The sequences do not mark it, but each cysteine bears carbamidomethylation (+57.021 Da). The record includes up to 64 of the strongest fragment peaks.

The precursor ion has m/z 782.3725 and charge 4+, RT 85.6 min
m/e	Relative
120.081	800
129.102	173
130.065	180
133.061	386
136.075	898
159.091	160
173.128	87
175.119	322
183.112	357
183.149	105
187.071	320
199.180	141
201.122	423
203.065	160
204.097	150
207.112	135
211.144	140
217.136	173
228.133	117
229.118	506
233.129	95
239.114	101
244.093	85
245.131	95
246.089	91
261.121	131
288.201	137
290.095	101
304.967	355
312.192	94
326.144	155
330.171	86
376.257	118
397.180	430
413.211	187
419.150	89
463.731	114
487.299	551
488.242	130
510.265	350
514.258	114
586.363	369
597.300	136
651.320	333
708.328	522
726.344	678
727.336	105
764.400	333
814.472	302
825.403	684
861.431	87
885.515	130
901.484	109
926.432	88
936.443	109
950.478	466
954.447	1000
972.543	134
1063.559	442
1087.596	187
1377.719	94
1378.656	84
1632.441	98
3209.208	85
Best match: STHALSEVEVESDSFMNTVLWLHTHLGS (near certain, 99%)
Mods: none; Molecular formula: C137H208N36O46S; Calculated mass: 3125.4764 Da; Intensity explained: 56%; Backbone bonds with an ion: 14 of 27; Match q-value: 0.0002; Neutral mass: 3125.461 Da
Ion assignments: {"120.081": "immonium F", "159.091": "immonium W", "173.128": "internal LS-CO", "183.112": "internal LS-H2O", "201.122": "internal LS", "203.065": "internal SD", "207.112": "y4²⁺", "229.118": "internal EV", "239.114": "internal TH", "246.089": "internal MN", "290.095": "internal SDS", "326.144": "b3", "397.180": "b4", "413.211": "y4", "510.265": "b5", "514.258": "y5", "597.300": "b6", "651.320": "y6", "708.328": "b7-H2O", "726.344": "b7", "764.400": "y7", "825.403": "b8", "936.443": "b9-H2O", "950.478": "y8", "954.447": "b9", "1063.559": "y9", "1377.719": "y12"}

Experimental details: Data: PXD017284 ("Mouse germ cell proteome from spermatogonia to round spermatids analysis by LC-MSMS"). Source species: Mus musculus. Sample conditions: material: male germ cells; fraction: fraction 3. The protein sample was treated with trypsin for digestion. Instrument: Q Exactive HF; fragmentation: HCD.